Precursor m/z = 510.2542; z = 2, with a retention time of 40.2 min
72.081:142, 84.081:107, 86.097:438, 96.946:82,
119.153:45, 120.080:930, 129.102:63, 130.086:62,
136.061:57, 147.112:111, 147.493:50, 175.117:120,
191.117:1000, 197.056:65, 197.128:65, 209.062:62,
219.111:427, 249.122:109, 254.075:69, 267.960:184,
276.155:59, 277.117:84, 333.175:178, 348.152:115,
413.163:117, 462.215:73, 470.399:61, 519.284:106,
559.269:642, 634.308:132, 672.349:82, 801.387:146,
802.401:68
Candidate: AFELPEGEK
Match confidence: near certain
Mods: none
Formula: C46H70N10O16
Monoisotopic mass: 1018.4971 Da
Matched intensity: 78%
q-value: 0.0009
Species: Nitrospira moscoviensis
Measured neutral mass: 1018.494 Da
Order taken from the database: A1-F2
Fragment ions: 84.081 = imm. K-NH3 | 86.097 = imm. L/I | 120.080 = imm. F | 129.102 = y1-H2O | 130.086 = y1-NH3 | 147.112 = y1 | 191.117 = a2 | 219.111 = b2 | 249.122 = internal FE-CO | 276.155 = y2 | 277.117 = internal FE | 333.175 = y3 | 348.152 = b3 | 413.163 = internal PEGE | 462.215 = y4 | 559.269 = y5 | 672.349 = y6 | 801.387 = y7

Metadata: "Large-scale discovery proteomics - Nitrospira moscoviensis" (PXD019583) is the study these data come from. Source species: Nitrospira moscoviensis. Recorded for this sample: run type: fraction series; strain: M-1; genome: NZ_CP011801.1; material: cells; medium: NOB mineral salts medium with nitrite; setting: membrane bioreactor, steady state; extract: soluble protein fraction, high pH reversed-phase fractionated; fraction: high pH fraction 1. Proteins were proteolysed with trypsin. These spectra were measured on Q Exactive.